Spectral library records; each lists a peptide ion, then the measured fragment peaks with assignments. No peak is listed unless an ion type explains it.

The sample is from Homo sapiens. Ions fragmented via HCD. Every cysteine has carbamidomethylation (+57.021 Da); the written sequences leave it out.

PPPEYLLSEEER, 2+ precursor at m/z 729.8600
681.331 [100.00] (y11^2), 1264.599 [34.57] (y10), 632.804 [17.36] (y10^2), 136.075 [9.81] (immonium Y),
1038.510 [9.79] (y8), 762.362 [9.61] (y6), 721.338 [8.84] (prec-17^2), 175.118 [8.08] (y1),
304.160 [7.95] (y2), 875.453 [6.81] (y7), 1361.656 [6.33] (y11), 649.274 [6.08] (y5),
227.102 [5.90] (internal-PE), 1167.548 [5.03] (y9), 195.112 [4.41] (b2), 201.123 [4.31] (internal-LS),
167.117 [4.16] (a2), 199.107 [4.07] (internal-PE-28), 173.128 [3.23] (internal-LS-28), 390.165 [1.86] (internal-PEY),
314.207 [1.55] (internal-LLS)
Match confidence: 0.99

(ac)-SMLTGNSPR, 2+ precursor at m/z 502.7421
631.312 [100.00] (y6), 243.078 [82.57] (b2-18), 530.265 [59.91] (y5), 261.089 [24.61] (b2),
744.396 [21.03] (y7), 272.170 [14.54] (y2), 217.136 [13.17] (internal-ML-28), 726.385 [12.47] (y7-18),
255.144 [12.40] (y2-17), 215.138 [11.96] (internal-LT), 346.178 [11.61] (a3), 374.173 [10.30] (b3),
614.283 [8.53] (y6-17), 473.241 [8.45] (y4), 175.118 [6.93] (y1), 513.239 [6.90] (y5-17),
359.203 [6.90] (y3), 187.143 [6.12] (internal-LT-28), 475.221 [4.64] (b4), 233.094 [4.24] (a2),
457.210 [4.11] (b4-18), 245.130 [3.69] (internal-ML), 456.219 [2.99] (y4-17), 613.305 [2.08] (y6-18),
364.187 [1.68] (y7-17^2), 342.175 [1.61] (y3-17), 157.108 [1.33] (y1-18), 360.149 [1.33] (internal-TGNS)
Match confidence: 0.99

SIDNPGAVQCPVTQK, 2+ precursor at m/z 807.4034
173.129 [100.00] (a2), 572.341 [87.84] (y5), 1184.611 [72.61] (y11), 732.372 [44.31] (y6),
592.809 [43.33] (y11^2), 376.220 [42.99] (y3), 201.124 [38.26] (b2), 959.499 [37.94] (y8),
860.432 [32.76] (y7), 1087.558 [30.25] (y10), 316.151 [29.59] (b3), 226.119 [27.91] (internal-PGA),
567.242 [23.55] (b6-17), 843.404 [22.78] (y7-17), 1030.537 [19.38] (y9), 325.188 [19.02] (internal-PGAV),
147.113 [16.77] (y1), 613.277 [15.54] (internal-PGAVQC), 258.145 [14.43] (y2-17), 510.219 [14.29] (b5-17),
230.078 [12.99] (internal-DN), 453.247 [12.59] (internal-PGAVQ), 275.172 [11.90] (y2), 230.114 [11.73] (internal-TQ),
202.083 [11.62] (internal-DN-28), 357.160 [11.04] (internal-CPV), 842.420 [10.04] (y7-18), 155.082 [9.84] (internal-PG),
257.161 [9.65] (y2-18), 430.193 [9.47] (b4), 289.097 [8.82] (internal-QC), 129.102 [8.80] (y1-18),
413.168 [8.64] (b4-17), 426.235 [8.38] (internal-PVTQ), 638.280 [7.91] (b7-17), 715.345 [6.73] (y6-17),
388.165 [6.30] (internal-VQC), 714.367 [6.23] (y6-18), 298.176 [6.14] (internal-PVT), 554.330 [5.94] (y5-18),
485.218 [5.69] (internal-VQCP), 228.135 [5.35] (internal-VQ), 458.206 [5.13] (internal-CPVT), 1413.677 [5.07] (y13)
Match confidence: 0.99

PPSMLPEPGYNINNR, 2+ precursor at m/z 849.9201
1173.569 [100.00] (y10), 947.471 [57.91] (y8), 498.276 [38.75] (a5), 413.185 [25.88] (b4),
526.271 [25.00] (b5), 385.192 [13.84] (a4), 316.134 [12.61] (internal-PSM), 282.145 [12.16] (b3),
298.123 [10.15] (internal-PSM-18), 136.076 [9.54] (immonium Y), 841.410 [9.13] (prec-17^2), 1286.644 [9.10] (y11),
1076.519 [7.83] (y9), 474.242 [6.37] (y8^2), 1156.538 [4.70] (y10-17), 185.093 [4.65] (internal-PS),
195.114 [4.37] (b2), 167.082 [3.90] (internal-PS-18), 175.120 [3.68] (y1), 630.335 [3.67] (y5),
752.374 [3.49] (b7), 930.439 [3.41] (y8-17), 1601.776 [2.90] (y14), 1058.517 [2.89] (y9-18),
432.191 [2.70] (internal-PGYN), 643.826 [2.64] (y11^2), 516.294 [2.33] (y4), 403.207 [2.33] (y3),
395.174 [2.30] (b4-18), 227.104 [2.15] (internal-PE), 264.135 [1.97] (b3-18)
Match confidence: 0.99